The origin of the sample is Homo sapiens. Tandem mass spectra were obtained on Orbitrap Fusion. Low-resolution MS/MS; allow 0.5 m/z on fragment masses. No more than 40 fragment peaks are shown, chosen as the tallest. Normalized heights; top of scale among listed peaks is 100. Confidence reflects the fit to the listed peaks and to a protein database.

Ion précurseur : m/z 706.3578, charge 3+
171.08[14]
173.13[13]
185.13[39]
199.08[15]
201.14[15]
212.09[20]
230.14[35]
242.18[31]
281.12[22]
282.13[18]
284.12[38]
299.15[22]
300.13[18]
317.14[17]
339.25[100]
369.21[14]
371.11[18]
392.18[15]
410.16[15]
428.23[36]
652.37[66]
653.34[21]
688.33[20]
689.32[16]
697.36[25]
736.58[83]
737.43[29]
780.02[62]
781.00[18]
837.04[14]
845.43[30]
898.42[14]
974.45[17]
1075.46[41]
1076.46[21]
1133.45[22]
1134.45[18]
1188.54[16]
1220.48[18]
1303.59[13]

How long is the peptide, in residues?
Its length is 20 residues.

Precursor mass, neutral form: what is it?
Applying (m/z − 1.00728) × 3 yields 2116.052 Da.

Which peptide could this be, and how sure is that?
ESTQLSPADLTEGK[Label:13C(6)15N(2)]PTDPSK[Label:13C(6)15N(2)]
How sure: very high

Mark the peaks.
[(242.18, "y2"), (339.25, "y3"), (652.37, "y6"), (845.43, "y8"), (974.45, "y9"), (1075.46, "y10"), (1188.54, "y11"), (1303.59, "y12"), (688.33, "y13^2+"), (736.58, "y14^2+"), (780.02, "y15^2+"), (199.08, "b2-H2O"), (428.23, "b4-H2O"), (653.34, "y6 13C"), (1076.46, "y10 13C")]

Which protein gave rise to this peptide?
RNA cytosine C(5)-methyltransferase NSUN2 (NSUN2, Q08J23), residues 451 to 470.